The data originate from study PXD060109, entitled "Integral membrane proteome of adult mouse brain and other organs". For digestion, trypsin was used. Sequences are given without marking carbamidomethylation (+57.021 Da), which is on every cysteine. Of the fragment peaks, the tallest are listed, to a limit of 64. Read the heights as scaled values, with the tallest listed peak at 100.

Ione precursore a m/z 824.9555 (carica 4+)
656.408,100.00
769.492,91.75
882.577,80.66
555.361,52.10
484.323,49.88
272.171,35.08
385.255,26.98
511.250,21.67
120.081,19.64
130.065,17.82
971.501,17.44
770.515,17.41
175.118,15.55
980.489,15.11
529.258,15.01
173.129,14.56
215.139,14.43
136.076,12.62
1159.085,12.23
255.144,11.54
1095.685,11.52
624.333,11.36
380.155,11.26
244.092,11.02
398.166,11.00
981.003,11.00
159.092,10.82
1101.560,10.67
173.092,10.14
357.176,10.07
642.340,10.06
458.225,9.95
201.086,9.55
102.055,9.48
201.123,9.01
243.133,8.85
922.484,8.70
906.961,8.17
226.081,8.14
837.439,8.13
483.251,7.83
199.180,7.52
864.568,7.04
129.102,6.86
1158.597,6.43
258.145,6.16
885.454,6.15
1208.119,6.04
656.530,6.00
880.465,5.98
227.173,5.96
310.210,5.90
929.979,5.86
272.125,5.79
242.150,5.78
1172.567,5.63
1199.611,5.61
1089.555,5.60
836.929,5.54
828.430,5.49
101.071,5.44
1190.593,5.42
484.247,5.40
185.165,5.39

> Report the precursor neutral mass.
3295.793 Da = 4 × (m/z − 1.00728).

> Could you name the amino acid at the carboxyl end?
Arginine (R)

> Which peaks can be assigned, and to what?
175.118: y1
272.171: y2
385.255: y3
484.323: y4
555.361: y5
656.408: y6
769.492: y7
882.577: y8
1095.685: y10
201.086: b2
272.125: b3
529.258: b6
642.340: b7
836.929: b18²⁺
929.979: b19²⁺
980.489: b20²⁺
1101.560: b22²⁺
1158.597: b23²⁺
1208.119: b24²⁺
255.144: y2-NH3
864.568: y8-H2O
398.166: b5-H2O
511.250: b6-H2O
624.333: b7-H2O
828.430: b18-NH3²⁺
971.501: b20-H2O²⁺
1199.611: b24-NH3²⁺
102.055: a1
173.092: a2
199.180: internal-LL-CO
215.139: internal-TL
226.081: internal-EN-H2O
227.173: internal-LL
242.150: internal-LQ
243.133: internal-LE
244.092: internal-EN
258.145: internal-SGL
310.210: internal-VLP
357.176: internal-LEN
458.225: internal-TLEN
101.071: Q immonium
159.092: W immonium

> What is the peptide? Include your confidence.
EAASGLLQGGPALGHALEWTLENVLLTAVLPR
P(correct): 0.99

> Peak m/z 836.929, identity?
The peak at m/z 836.929 comes from b18²⁺, that is, the first 18 residues (EAASGLLQGGPALGHALE), charge 2+.